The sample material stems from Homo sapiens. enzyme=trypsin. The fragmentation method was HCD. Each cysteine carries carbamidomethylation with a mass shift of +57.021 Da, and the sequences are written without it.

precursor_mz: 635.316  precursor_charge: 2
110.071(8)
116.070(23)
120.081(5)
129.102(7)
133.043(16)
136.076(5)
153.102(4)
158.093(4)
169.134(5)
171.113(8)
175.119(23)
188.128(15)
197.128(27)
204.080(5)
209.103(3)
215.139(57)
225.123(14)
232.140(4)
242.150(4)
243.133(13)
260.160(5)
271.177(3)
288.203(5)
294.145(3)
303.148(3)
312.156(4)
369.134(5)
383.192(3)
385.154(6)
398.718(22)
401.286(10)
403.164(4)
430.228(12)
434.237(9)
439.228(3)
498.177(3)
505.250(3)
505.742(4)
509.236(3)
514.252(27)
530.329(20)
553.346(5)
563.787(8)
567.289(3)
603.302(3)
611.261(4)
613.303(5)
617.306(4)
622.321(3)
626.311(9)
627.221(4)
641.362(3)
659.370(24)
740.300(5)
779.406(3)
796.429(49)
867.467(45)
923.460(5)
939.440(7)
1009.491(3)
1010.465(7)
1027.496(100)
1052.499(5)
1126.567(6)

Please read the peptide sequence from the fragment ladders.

The precursor at m/z 635.316, charge 2+, has a neutral mass of 1268.617 Da.

y ladder (C-terminus first), start = water + proton (19.018):
y1 175.119: +156.101 = R
y2 288.203: +113.084 = L/I
y3 401.286: +113.083 = L/I
y4 530.329: +129.043 = E
y5 659.370: +129.041 = E
y6 796.429: +137.059 = H
y7 867.467: +71.038 = A
y8 1027.496: +160.029 = C(+57.02)
y9 1126.567: +99.071 = V
From the final y ion to the full peptide (MH+): 143.06 = T with the terminal +42.01

b series, N-terminal residue first, counted from a proton (1.007):
b2 243.133: +242.126 = maybe E + L/I, or K + N; order not shown
b3 403.164: +160.031 = C(+57.02)
b5 611.261: +208.097 = maybe A + H; order not shown
b6 740.300: +129.039 = E

Result: (ac)-TVCAHEELLR, 1268.618 Da (calculated). The ladders do not distinguish L from I.

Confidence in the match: 99%
Labelled peaks:
1027.50 → y8
215.14 → a2
796.43 → y6
867.47 → y7
514.25 → y8^2+
659.37 → y5
175.12 → y1
116.07 → a1
398.72 → y6^2+
530.33 → y4
133.04 → immonium C(cam)
225.12 → b2-H2O
243.13 → b2
401.29 → y3
626.31 → precursor-H2O^2+
434.24 → y7^2+
563.79 → y9^2+
110.07 → immonium H
1010.47 → y8-NH3
385.15 → b3-H2O
1126.57 → y9
369.13 → internal-CAH
740.30 → b6
288.20 → y2
611.26 → b5
158.09 → y1-NH3
403.16 → b3
505.74 → y8-NH3^2+
271.18 → y2-NH3
505.25 → y8-H2O^2+
1009.49 → y8-H2O
509.24 → internal-HEEL
209.10 → internal-AH
641.36 → y5-H2O
779.41 → y6-NH3
498.18 → internal-CAHE